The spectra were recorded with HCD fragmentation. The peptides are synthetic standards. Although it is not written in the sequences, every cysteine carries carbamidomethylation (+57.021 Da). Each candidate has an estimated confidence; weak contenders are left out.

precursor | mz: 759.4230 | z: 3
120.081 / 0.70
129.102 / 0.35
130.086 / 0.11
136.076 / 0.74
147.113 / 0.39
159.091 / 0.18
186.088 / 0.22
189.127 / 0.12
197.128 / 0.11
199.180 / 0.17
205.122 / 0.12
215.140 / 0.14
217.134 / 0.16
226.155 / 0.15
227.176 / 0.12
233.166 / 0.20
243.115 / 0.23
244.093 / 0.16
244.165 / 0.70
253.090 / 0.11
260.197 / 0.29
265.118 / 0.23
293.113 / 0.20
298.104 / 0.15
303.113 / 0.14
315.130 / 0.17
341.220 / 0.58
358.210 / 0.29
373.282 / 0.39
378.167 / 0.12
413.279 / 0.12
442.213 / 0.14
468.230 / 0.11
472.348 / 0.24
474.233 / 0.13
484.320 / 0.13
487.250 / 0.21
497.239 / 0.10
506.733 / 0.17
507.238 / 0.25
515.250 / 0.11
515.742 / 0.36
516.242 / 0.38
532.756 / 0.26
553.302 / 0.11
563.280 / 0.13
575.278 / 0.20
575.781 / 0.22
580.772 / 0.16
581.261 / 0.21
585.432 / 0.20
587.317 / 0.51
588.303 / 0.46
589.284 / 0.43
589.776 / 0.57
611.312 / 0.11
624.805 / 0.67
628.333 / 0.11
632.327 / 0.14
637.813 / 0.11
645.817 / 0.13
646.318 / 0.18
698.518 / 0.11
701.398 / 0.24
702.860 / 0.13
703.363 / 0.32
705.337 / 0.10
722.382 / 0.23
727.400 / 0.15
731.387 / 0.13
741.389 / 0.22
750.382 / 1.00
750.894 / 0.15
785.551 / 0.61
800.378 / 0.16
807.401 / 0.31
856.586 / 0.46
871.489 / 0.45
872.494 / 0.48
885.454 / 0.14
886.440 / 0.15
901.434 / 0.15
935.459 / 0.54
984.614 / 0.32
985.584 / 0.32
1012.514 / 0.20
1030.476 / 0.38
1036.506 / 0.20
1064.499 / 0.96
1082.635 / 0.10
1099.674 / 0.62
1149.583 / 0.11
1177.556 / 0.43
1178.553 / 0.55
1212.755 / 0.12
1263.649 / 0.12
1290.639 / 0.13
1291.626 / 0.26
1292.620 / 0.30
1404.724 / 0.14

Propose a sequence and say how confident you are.
1. SRETLYGQEIDQASLLVILK: 99%

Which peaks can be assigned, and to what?
y1-18	129.102
y1-17	130.086
immonium Y	136.076
y1	147.113
y2	260.197
int(GQE)	315.130
y3	373.282
int(SLLV)	413.279
b8^2+	468.230
y4	472.348
b4	474.233
y9-17^2+	484.320
b9^2+	532.756
y5	585.432
b5	587.317
b11-18^2+	637.813
y6	698.518
a6	722.382
b6	750.382
y7	785.551
b7	807.401
y8	856.586
b8	935.459
a9	1036.506
b9	1064.499
y10-17	1082.635
y10	1099.674
y11	1212.755
b11	1292.620

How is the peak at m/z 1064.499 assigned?
The peak at m/z 1064.499 belongs to b9, i.e. the first 9 residues (SRETLYGQE), charge 1+.